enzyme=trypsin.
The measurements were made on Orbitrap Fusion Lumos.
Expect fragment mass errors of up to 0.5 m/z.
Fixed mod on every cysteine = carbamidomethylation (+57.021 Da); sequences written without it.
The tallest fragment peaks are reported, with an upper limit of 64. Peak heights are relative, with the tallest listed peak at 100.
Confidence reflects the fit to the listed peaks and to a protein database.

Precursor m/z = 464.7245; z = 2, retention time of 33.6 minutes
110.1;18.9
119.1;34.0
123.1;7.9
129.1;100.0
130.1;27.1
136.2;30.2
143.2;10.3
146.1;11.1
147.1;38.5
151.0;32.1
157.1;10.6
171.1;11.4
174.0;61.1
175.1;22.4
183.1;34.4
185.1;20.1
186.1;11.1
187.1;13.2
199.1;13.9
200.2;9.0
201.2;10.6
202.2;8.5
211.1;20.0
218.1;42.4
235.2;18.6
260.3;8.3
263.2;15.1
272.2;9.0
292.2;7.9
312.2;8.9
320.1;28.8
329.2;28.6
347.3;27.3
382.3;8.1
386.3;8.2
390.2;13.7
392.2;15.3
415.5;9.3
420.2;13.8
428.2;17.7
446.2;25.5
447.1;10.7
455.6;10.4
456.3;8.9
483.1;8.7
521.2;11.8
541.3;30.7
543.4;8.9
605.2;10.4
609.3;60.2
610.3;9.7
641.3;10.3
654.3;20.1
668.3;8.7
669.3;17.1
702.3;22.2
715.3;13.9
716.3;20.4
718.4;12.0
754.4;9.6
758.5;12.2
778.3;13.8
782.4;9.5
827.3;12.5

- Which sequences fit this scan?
  1) TW[Dioxidation]YVEAK: 90%

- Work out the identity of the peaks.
  y1 (147.1), y2 (218.1), y3 (347.3), y4 (446.2), y5 (609.3), y6 (827.3), b2 (320.1), b3 (483.1), y1-H2O (129.1), y3-H2O (329.2), y4-H2O (428.2), a2 (292.2), immonium Y (136.2), y5 13C (610.3)

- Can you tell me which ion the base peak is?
  m/z 129.1 corresponds to y1-H2O, i.e. the last residue (K), charge 1+ after loss of water.

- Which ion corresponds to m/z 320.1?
  The peak at m/z 320.1 is assigned to b2, which represents the first 2 residues (TW), charge 1+.

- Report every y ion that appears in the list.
  y1, y2, y3, y4, y5 and y6.

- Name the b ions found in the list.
  b2 and b3.